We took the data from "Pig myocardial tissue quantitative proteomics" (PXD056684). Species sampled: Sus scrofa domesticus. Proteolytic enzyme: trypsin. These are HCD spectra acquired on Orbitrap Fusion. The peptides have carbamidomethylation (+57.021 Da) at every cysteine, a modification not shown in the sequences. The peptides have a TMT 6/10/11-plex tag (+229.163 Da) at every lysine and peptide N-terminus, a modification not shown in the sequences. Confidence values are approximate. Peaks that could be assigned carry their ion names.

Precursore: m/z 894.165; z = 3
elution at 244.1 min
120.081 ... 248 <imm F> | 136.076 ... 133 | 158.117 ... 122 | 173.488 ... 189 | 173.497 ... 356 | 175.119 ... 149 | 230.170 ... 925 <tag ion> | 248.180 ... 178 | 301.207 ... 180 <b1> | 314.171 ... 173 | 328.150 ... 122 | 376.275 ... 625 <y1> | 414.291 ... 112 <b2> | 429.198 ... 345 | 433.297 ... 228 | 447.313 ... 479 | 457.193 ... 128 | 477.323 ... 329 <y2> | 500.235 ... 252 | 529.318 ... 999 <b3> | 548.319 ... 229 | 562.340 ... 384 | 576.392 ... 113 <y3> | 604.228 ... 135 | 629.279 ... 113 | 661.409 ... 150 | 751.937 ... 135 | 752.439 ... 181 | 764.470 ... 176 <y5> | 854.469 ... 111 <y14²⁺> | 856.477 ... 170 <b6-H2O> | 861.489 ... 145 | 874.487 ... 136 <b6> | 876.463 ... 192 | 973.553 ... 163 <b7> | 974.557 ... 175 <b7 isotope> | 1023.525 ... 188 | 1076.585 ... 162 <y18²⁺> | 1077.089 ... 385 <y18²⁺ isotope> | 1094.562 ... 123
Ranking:
1) ALDPFTVPSPPTSLEITSVTK with a sodium ion in place of a proton (+21.982 Da); the site is not settled: 40%
Precursor neutral mass: 2679.473 Da